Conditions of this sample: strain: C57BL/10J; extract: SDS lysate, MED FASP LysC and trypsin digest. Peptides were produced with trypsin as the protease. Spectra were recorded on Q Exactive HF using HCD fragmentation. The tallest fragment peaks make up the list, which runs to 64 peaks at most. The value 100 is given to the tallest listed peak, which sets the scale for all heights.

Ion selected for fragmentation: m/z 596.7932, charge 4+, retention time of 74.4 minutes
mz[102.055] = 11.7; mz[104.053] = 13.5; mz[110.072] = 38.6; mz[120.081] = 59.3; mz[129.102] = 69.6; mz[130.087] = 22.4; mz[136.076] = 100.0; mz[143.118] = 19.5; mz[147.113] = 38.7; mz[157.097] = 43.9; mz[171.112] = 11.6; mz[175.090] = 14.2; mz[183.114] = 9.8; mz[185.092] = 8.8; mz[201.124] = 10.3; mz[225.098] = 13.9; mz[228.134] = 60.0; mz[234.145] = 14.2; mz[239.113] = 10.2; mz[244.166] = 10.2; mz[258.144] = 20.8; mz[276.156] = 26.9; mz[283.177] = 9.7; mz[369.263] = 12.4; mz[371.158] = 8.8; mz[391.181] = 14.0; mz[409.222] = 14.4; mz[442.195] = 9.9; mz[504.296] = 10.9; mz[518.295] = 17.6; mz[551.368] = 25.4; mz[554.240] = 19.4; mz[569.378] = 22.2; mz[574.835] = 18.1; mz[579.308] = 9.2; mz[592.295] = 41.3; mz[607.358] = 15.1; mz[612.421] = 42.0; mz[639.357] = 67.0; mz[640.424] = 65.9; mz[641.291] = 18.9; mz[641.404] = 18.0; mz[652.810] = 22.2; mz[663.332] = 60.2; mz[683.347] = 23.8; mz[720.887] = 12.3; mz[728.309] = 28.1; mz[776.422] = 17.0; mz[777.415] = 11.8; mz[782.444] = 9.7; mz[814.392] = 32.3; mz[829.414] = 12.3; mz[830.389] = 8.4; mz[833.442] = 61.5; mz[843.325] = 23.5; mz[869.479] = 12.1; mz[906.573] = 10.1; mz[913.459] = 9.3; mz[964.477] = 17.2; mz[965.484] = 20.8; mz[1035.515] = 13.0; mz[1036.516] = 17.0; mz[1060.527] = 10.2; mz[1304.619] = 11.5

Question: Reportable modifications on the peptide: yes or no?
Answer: Yes, report oxidation on M8.

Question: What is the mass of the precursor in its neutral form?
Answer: 2383.144 Da; that is (m/z − 1.00728) times 4.

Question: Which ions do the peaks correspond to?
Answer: 102.06 = imm. E; 104.05 = imm. M; 110.07 = imm. H; 129.10 = y1-H2O; 130.09 = y1-NH3; 136.08 = imm. Y; 143.12 = a2; 147.11 = y1; 171.11 = b2; 244.17 = a3; 258.14 = y2-H2O; 276.16 = y2; 391.18 = y3; 409.22 = b4; 518.30 = b9^2; 554.24 = y4; 574.84 = b10^2; 592.30 = parent-H2O^4; 639.36 = b11^2; 720.89 = b12^2; 728.31 = y6; 843.33 = y7

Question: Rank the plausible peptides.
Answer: GLTHPIRM(+15.99)LLEYTDSSYDEK
Chance of being right: 99%